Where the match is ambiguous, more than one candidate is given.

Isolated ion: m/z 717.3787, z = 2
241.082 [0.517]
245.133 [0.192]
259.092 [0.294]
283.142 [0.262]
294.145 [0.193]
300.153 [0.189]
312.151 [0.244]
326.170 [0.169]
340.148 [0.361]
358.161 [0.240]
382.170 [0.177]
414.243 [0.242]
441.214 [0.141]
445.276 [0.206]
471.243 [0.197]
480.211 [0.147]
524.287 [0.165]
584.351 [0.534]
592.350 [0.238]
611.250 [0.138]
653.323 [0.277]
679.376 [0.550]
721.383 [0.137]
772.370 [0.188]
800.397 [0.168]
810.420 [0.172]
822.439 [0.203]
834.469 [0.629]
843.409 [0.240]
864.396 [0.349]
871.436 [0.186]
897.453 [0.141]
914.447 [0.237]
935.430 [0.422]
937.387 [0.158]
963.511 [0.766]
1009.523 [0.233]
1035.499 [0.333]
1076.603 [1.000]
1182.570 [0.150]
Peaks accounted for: y4 at 445.276; y5 +F at 592.350; y6 +E at 721.383; y7 +L at 834.469; y8 +E at 963.511; y9 +I at 1076.603; b2 +(+42.01)-DT at 259.092; b3 +V at 358.161; b4 +I at 471.243; b2-H2O at 241.082; b3-H2O at 340.148
Proposed peptide: (+42.01)-DTVIELEFQGIK - 80%
Neutral mass: 1432.743 Da

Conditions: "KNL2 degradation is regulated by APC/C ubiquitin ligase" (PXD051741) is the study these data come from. Sample origin: Arabidopsis thaliana. Experimental condition: extract: IgG bead affinity purification, in-gel tryptic digest. Proteolysis: trypsin. Spectrometer: maXis.